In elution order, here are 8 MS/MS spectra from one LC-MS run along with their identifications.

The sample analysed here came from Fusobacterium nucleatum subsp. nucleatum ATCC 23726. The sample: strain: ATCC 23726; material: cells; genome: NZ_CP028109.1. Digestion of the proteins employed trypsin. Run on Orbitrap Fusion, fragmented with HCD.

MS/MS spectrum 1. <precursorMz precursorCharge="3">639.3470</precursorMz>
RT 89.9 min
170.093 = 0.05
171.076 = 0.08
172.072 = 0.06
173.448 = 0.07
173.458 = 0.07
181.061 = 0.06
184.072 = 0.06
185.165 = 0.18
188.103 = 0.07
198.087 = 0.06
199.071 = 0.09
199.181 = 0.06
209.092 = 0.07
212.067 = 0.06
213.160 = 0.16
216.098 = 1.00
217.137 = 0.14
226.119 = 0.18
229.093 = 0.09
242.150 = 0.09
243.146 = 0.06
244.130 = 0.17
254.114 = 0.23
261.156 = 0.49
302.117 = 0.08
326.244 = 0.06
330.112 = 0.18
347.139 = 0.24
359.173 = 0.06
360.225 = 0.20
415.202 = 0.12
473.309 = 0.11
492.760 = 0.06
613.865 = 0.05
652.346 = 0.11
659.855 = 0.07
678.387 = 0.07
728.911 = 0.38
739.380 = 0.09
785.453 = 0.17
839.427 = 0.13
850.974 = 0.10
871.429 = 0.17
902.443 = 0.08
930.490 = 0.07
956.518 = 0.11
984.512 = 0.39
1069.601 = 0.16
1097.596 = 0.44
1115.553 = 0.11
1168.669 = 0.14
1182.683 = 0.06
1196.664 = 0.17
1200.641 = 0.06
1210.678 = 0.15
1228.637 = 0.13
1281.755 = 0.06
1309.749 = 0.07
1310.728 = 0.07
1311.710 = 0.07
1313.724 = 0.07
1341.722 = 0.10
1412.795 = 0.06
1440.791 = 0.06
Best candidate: TNMITEAVRGEGAILVNK
How sure: 0.90
Other contenders: none in contention
Chemical formula: C81H142N24O27S
Mass error: -0.3 ppm
Source protein: Urocanate reductase (HMPREF0397_1462, D5RE27)
Species: Fusobacterium nucleatum
Peak identities: 188.10 is a2, 198.09 is b2-H2O, 199.07 is b2-NH3, 216.10 is b2, 242.15 is internal GAI, 243.15 is y2-H2O, 244.13 is y2-NH3, 261.16 is y2, 326.24 is internal ILV, 330.11 is b3-NH3, 347.14 is b3, 359.17 is internal NMI, 360.23 is y3, 473.31 is y4, 613.87 is y12^2, 678.39 is y13^2, 728.91 is y14^2, 785.45 is y15^2, 850.97 is y16^2

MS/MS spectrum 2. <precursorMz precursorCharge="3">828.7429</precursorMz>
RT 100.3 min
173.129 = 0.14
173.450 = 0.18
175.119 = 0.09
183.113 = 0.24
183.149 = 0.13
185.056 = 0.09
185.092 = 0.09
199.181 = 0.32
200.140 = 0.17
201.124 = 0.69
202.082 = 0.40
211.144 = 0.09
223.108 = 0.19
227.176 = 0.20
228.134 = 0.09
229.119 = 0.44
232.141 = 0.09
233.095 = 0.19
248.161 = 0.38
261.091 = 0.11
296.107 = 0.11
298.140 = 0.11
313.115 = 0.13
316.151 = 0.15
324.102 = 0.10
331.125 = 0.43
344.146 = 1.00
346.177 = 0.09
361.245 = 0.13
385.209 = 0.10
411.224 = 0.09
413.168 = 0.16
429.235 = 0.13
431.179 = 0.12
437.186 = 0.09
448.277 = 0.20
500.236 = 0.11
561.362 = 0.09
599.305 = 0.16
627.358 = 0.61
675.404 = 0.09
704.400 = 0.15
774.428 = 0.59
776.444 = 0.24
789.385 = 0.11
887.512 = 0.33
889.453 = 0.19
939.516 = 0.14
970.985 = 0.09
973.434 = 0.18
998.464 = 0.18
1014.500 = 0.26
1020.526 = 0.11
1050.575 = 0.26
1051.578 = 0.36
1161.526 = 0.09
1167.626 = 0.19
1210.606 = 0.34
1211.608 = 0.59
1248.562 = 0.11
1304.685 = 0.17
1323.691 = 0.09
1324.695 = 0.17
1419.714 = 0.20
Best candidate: IDDISYGSTIDHDLYTNLSLTK
How sure: 0.99
Other contenders: none in contention
Chemical formula: C109H170N26O40
Mass error: +0.0 ppm
Source protein: Organic solvent tolerance protein OstA (HMPREF0397_0253, D5RAL8)
Species: Fusobacterium nucleatum
Peak identities: 201.12 is a2, 229.12 is b2, 248.16 is y2, 316.15 is a3, 344.15 is b3, 361.25 is y3, 431.18 is internal DDIS, 448.28 is y4, 561.36 is y5, 675.40 is y6, 889.45 is y16^2, 939.52 is y8, 970.99 is y17^2, 1014.50 is y18^2, 1167.63 is y10, 1304.69 is y11, 1419.71 is y12
Looks chimeric with: NSEIC[Carbamidomethyl]YIFPANIGR, charge 2, m/z 827.41; its peaks: 175.12 is y1, 202.08 is b2, 232.14 is y2, 331.13 is b3, 627.36 is y6, 774.43 is y7, 887.51 is y8, 1050.58 is y9, 1210.61 is y10, 1323.69 is y11

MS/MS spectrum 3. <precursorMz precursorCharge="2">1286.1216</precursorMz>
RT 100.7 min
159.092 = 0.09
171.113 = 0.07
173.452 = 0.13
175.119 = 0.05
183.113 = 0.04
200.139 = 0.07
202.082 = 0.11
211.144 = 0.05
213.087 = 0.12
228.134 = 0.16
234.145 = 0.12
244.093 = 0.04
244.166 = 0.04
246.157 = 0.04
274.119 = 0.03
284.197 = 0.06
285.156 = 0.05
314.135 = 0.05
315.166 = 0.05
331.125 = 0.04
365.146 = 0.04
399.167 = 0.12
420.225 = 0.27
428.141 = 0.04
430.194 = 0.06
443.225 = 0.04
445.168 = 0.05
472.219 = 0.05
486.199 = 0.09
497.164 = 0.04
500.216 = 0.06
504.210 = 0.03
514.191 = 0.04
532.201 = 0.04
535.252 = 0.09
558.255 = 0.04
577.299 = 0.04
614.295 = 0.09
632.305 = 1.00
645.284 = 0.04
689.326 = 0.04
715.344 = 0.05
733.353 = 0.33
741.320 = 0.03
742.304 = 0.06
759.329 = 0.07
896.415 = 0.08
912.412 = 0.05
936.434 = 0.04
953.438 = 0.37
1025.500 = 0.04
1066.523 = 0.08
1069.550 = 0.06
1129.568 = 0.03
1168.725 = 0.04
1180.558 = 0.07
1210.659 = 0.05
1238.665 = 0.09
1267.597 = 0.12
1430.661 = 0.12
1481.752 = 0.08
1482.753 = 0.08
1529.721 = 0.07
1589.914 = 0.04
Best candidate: GIINSDGASNIVYSNIGYTPDWSK
How sure: 0.99
Other contenders: none in contention
Chemical formula: C114H171N29O39
Mass error: -0.1 ppm
Source protein: Autotransporter domain-containing protein (HMPREF0397_1414, D5RDX9)
Species: Fusobacterium nucleatum
Peak identities: 159.09 is imm W, 171.11 is b2, 200.14 is internal IN-CO, 202.08 is internal NS, 213.09 is internal PD, 228.13 is internal IN, 234.15 is y2, 244.09 is internal DGA, 274.12 is internal WS, 284.20 is b3, 285.16 is internal NIG, 314.14 is internal TPD, 315.17 is internal INS, 331.13 is internal SDGA, 365.15 is internal YSN, 399.17 is internal PDW, 420.23 is y3, 430.19 is internal INSD, 486.20 is internal PDWS, 500.22 is internal TPDW, 535.25 is y4, 614.30 is y5-H2O, 632.31 is y5, 715.34 is y6-H2O, 733.35 is y6, 896.42 is y7, 912.41 is b10-NH3, 953.44 is y8, 1025.50 is b11-NH3, 1066.52 is y9, 1180.56 is y10, 1267.60 is y11, 1430.66 is y12, 1529.72 is y13

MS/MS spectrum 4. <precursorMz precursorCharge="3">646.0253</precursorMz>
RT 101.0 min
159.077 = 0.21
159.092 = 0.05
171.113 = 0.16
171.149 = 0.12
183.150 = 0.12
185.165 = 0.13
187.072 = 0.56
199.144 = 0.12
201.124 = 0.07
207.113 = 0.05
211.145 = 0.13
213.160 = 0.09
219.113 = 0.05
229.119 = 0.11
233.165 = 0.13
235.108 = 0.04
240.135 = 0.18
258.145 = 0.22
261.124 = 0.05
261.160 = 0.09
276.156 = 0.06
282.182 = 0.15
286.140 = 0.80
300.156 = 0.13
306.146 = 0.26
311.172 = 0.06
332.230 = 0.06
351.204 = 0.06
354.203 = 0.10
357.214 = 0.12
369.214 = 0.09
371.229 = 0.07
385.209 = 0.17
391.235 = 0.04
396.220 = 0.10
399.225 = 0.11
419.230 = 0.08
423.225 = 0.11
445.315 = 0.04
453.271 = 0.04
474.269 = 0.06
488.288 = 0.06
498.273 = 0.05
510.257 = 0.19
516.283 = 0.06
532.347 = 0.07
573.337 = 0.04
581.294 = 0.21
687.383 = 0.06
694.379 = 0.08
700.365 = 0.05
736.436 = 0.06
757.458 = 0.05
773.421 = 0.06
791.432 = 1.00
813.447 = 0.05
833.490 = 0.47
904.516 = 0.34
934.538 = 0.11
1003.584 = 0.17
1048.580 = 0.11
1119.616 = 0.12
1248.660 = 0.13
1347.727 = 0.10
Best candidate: GISAFIVEANTPGFSIGKK
How sure: 0.99
Other contenders: none in contention
Chemical formula: C89H142N22O26
Mass error: +3.9 ppm
Source protein: Acyl-CoA dehydrogenase, C-terminal domain protein (bcd2, D5RDU9)
Species: Fusobacterium nucleatum
Peak identities: 171.11 is b2, 240.14 is b3-H2O, 258.15 is b3, 300.16 is internal VEA, 306.15 is internal SAF, 311.17 is b4-H2O, 332.23 is y3, 419.23 is internal ISAF, 445.32 is y4, 516.28 is y10-NH3^2, 532.35 is y5, 736.44 is y7, 833.49 is y8, 934.54 is y9, 1048.58 is y10, 1119.62 is y11, 1248.66 is y12, 1347.73 is y13
Looks chimeric with: GEVVLPLASFEK, charge 2, m/z 644.86; its peaks: 187.07 is b2, 276.16 is y2, 286.14 is b3, 385.21 is b4, 423.23 is y3, 510.26 is y4, 581.29 is y5, 694.38 is y6, 791.43 is y7, 904.52 is y8, 1003.58 is y9

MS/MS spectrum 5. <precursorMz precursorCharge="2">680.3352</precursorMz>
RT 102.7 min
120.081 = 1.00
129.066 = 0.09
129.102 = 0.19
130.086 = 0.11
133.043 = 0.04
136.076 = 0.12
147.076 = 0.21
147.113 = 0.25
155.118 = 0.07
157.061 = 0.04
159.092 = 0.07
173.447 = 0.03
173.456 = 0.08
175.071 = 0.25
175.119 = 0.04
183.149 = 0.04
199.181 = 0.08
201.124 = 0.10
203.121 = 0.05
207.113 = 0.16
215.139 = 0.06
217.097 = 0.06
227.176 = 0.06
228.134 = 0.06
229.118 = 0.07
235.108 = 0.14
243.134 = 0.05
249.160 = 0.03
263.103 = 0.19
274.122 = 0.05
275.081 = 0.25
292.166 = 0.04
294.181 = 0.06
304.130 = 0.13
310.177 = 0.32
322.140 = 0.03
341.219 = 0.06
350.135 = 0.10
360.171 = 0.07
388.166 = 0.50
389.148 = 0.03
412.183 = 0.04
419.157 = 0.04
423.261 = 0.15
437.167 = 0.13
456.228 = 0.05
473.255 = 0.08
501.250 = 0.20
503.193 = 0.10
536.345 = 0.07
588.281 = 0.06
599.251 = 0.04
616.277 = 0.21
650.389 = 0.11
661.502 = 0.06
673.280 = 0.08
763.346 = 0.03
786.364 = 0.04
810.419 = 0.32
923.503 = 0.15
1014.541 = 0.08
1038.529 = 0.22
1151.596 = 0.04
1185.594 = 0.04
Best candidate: SSFDIC[Carbamidomethyl]NLIYK
How sure: 0.99
Other contenders: none in contention
Chemical formula: C61H94N14O19S
Mass error: +1.3 ppm
Source protein: Nucleotidyl transferase AbiEii/AbiGii toxin family protein (HMPREF0397_2124, D5RFY9)
Species: Fusobacterium nucleatum
Peak identities: 120.08 is imm F, 129.10 is y1-H2O, 130.09 is y1-NH3, 133.04 is imm C(cam), 136.08 is imm Y, 147.08 is a2, 147.11 is y1, 157.06 is b2-H2O, 175.07 is b2, 199.18 is internal LI-CO, 201.12 is internal DI-CO, 207.11 is internal SF-CO, 217.10 is internal SF-H2O, 227.18 is internal LI, 228.13 is internal NL, 229.12 is internal DI, 235.11 is internal SF, 263.10 is internal FD, 274.12 is internal IC[Carbamidomethyl], 275.08 is internal C[Carbamidomethyl]N, 292.17 is y2-H2O, 304.13 is b3-H2O, 310.18 is y2, 322.14 is b3, 341.22 is internal NLI, 350.14 is internal SFD, 388.17 is internal IC[Carbamidomethyl]N, 389.15 is internal DIC[Carbamidomethyl], 419.16 is b4-H2O, 423.26 is y3, 437.17 is b4, 501.25 is internal IC[Carbamidomethyl]NL, 503.19 is internal DIC[Carbamidomethyl]N, 536.35 is y4, 650.39 is y5, 810.42 is y6, 923.50 is y7, 1038.53 is y8, 1185.59 is y9

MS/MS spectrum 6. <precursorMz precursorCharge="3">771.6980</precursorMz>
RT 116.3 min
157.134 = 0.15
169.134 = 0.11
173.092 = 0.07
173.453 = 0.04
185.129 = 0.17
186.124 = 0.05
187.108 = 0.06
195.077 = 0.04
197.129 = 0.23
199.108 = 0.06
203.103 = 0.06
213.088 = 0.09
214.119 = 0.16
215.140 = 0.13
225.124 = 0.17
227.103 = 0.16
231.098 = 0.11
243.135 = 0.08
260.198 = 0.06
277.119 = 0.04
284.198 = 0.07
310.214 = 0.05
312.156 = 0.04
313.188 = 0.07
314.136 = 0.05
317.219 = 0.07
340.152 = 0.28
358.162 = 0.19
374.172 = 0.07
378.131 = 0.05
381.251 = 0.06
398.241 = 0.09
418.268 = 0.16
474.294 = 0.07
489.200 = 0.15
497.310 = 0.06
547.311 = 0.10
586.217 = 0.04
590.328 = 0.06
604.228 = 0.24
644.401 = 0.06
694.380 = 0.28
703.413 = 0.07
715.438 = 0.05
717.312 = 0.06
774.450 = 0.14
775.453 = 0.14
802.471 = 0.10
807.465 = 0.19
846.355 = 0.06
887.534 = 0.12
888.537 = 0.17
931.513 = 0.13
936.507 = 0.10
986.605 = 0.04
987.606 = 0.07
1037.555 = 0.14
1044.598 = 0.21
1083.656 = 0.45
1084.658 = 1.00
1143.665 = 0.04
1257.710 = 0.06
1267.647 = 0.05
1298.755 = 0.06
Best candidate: EAPEFDDLETETEIFETGIK
How sure: 0.90
Other contenders: none in contention
Chemical formula: C102H153N21O40
Mass error: +6.0 ppm
Source protein: ATP synthase subunit beta (atpD, Q8RGE2)
Species: Fusobacterium nucleatum
Peak identities: 173.09 is a2, 260.20 is y2, 317.22 is y3, 418.27 is y4, 547.31 is y5, 694.38 is y6, 807.47 is y7, 936.51 is y8, 1037.56 is y9, 1267.65 is y11
Looks chimeric with: ELDVPVIALSQLSR, charge 2, m/z 770.44; its peaks: 243.14 is b2, 358.16 is b3, 590.33 is y5, 703.41 is y6, 774.45 is y7, 887.53 is y8, 986.61 is y9, 1083.66 is y10

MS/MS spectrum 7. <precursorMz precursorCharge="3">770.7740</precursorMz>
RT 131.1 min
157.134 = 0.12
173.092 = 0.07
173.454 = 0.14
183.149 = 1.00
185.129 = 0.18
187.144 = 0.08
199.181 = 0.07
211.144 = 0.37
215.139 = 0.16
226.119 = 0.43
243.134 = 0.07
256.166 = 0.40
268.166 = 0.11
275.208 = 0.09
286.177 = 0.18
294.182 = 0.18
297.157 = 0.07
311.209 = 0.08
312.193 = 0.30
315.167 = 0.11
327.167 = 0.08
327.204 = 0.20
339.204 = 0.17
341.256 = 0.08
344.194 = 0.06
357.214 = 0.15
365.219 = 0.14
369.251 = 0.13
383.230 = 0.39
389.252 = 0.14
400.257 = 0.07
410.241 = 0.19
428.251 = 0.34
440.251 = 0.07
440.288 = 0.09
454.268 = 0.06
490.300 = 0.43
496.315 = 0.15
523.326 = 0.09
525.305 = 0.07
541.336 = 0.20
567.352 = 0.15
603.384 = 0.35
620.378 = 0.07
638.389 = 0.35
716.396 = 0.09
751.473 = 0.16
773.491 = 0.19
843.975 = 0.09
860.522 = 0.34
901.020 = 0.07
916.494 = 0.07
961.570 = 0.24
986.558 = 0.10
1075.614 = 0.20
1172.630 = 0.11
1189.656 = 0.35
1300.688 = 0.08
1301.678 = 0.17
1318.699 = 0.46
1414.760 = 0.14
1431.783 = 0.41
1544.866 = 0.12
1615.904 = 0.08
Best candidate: GAPITAIAAIIENNTSGIITNKK
How sure: 0.99
Other contenders: none in contention
Chemical formula: C101H176N28O33
Mass error: +2.0 ppm
Source protein: NMT1/THI5-like protein (HMPREF0397_0386, D5RB01)
Species: Fusobacterium nucleatum
Peak identities: 157.13 is internal AI-CO, 173.09 is internal TA, 183.15 is internal PI-CO, 185.13 is internal AI, 187.14 is internal IT-CO, 211.14 is internal PI, 215.14 is internal IT, 226.12 is b3, 243.13 is internal IE, 256.17 is internal AIA, 268.17 is internal ITA-H2O, 275.21 is y2, 286.18 is internal ITA, 294.18 is internal PIT-H2O, 311.21 is a4, 312.19 is internal PIT, 327.20 is internal AIAA, 339.20 is b4, 344.19 is internal TNK, 357.21 is internal TAIA, 369.25 is internal IAAI, 383.23 is internal APIT, 389.25 is y3, 440.25 is b5, 490.30 is y4, 496.32 is internal PITAI, 567.35 is internal PITAIA, 603.38 is y5, 716.40 is y13^2, 773.49 is y7, 843.98 is y16^2, 860.52 is y8, 961.57 is y9, 986.56 is y19^2, 1075.61 is y10, 1172.63 is y11-NH3, 1189.66 is y11, 1300.69 is y12-H2O, 1301.68 is y12-NH3, 1318.70 is y12, 1414.76 is y13-NH3, 1431.78 is y13, 1544.87 is y14, 1615.90 is y15

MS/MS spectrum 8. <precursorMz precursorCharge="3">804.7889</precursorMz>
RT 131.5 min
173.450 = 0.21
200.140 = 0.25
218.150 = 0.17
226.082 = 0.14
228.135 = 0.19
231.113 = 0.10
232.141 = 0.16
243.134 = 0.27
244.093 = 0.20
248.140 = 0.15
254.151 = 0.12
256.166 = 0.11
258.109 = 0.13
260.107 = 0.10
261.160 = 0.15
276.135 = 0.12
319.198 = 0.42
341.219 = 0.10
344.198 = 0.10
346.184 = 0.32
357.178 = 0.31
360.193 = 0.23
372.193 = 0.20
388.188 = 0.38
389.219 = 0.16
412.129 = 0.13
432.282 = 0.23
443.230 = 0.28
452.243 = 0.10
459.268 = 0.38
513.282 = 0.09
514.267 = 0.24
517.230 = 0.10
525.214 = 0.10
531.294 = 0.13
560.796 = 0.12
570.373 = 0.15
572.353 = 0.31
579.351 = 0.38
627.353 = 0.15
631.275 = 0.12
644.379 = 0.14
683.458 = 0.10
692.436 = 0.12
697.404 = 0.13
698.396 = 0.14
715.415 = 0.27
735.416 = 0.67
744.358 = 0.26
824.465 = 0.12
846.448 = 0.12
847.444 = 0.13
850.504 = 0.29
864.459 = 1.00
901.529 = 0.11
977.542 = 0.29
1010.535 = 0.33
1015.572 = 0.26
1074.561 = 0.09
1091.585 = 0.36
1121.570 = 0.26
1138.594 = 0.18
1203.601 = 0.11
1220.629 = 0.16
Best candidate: LPSREQLLSM[Oxidation]LLNSMLGPIRK
How sure: 0.90
Other contenders: none in contention
Chemical formula: C105H186N30O30S2
Mass error: +2.3 ppm
Source protein: Large ribosomal subunit protein uL10 (rplJ, Q8RHI4)
Species: Fusobacterium nucleatum
Peak identities: 200.14 is y3-NH3^2, 570.37 is y5, 683.46 is y6, 824.47 is b7, 901.53 is y8, 1015.57 is y9